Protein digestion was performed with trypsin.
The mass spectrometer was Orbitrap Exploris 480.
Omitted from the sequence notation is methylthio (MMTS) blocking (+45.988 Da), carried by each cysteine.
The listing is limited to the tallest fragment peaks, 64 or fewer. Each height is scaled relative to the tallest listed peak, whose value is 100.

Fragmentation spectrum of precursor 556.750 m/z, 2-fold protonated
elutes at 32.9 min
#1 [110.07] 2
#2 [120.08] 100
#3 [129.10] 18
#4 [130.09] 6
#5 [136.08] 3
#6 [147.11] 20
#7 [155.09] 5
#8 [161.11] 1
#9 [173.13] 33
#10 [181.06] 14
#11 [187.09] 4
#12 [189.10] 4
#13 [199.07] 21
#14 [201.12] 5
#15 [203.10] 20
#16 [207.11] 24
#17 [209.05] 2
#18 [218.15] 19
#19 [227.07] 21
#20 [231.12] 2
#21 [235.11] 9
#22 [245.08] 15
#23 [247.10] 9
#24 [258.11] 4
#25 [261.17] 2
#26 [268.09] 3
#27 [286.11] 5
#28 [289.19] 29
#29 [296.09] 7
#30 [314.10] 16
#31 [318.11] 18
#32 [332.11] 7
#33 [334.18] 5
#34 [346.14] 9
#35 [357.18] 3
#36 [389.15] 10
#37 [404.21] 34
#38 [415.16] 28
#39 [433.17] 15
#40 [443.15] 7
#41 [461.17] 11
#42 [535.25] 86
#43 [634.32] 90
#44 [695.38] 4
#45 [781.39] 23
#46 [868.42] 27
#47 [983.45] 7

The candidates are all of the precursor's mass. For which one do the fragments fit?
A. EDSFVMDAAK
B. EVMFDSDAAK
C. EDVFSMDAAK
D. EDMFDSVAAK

The answer is EDSFVMDAAK, option A. Matches among the b and y ions: 11 for A, 5 for B, 8 for C and 6 for D.

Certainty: 99%
Explained peaks: imm. F 120.08 | y6+ 634.32 | y5+ 535.25 | y4+ 404.21 | y3+ 289.19 | y8+ 868.42 | int. SF-CO 207.11 | y7+ 781.39 | b2-H2O+ 227.07 | y1+ 147.11 | y2+ 218.15 | int. MDA 318.11 | b3-H2O+ 314.10 | b2+ 245.08 | b4-H2O+ 461.17 | int. MDAA 389.15 | int. SF 235.11 | b3+ 332.11 | y9+ 983.45 | y1-NH3+ 130.09 | y2-NH3+ 201.12 | int. SFV 334.18 | int. DAA 258.11 | int. VM 231.12